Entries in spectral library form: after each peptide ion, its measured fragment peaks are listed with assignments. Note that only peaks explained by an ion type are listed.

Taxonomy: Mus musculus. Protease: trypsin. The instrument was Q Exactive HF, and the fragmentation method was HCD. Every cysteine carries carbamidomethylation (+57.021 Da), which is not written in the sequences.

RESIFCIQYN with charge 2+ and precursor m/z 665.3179
<120.0806, 273> = imm F
<133.0430, 180> = imm C(cam)
<133.0604, 494> = y1
<136.0755, 999> = imm Y
<279.0963, 169> = y2-NH3
<296.1234, 369> = y2
<373.1845, 52> = b3
<397.1868, 110> = b6²⁺
<486.2649, 137> = b4
<633.3357, 262> = b5
<793.3652, 337> = b6
<878.4510, 248> = a7
<906.4474, 197> = b7
<1006.5143, 196> = a8
<1034.5085, 424> = b8
Posterior probability: 0.99

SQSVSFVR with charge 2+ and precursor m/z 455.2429
<120.0807, 79> = imm F
<158.0923, 41> = y1-NH3
<159.1125, 36> = SV-CO internal
<175.1187, 253> = y1
<187.1074, 27> = SV internal
<188.1030, 34> = a2
<198.0875, 43> = b2-H2O
<199.0711, 172> = b2-NH3
<216.0974, 438> = b2
<235.1080, 31> = SF internal
<257.1604, 73> = y2-NH3
<274.1862, 55> = y2
<285.1187, 104> = b3-H2O
<286.1023, 33> = b3-NH3
<303.1277, 62> = b3
<338.6924, 22> = y6-H2O²⁺
<402.7198, 56> = y7-H2O²⁺
<404.2277, 25> = y3-NH3
<421.2560, 82> = y3
<490.2812, 28> = y4-H2O
<491.2589, 32> = y4-NH3
<508.2863, 366> = y4
<607.3554, 205> = y5
<676.3737, 70> = y6-H2O
<694.3872, 999> = y6
<805.4191, 121> = y7-NH3
Posterior probability: 0.99

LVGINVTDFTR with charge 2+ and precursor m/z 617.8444
<120.0807, 227> = imm F
<143.1174, 228> = GI-CO internal
<171.1123, 68> = GI internal
<173.1279, 46> = VT-CO internal
<175.1185, 278> = y1
<185.1642, 999> = a2
<186.1241, 53> = NV-CO internal
<201.1227, 92> = VT internal
<213.1590, 382> = b2
<214.1181, 52> = NV internal
<228.1340, 62> = IN internal
<270.1802, 403> = b3
<285.1561, 109> = GIN internal
<384.2232, 63> = VGIN internal
<423.2319, 190> = y3
<538.2638, 67> = y4
<639.3079, 347> = y5
<738.3771, 188> = y6
<835.3967, 65> = y7-NH3
<852.4190, 609> = y7
<965.5063, 68> = y8
<1022.5251, 770> = y9
<1121.5953, 68> = y10
Posterior probability: 0.99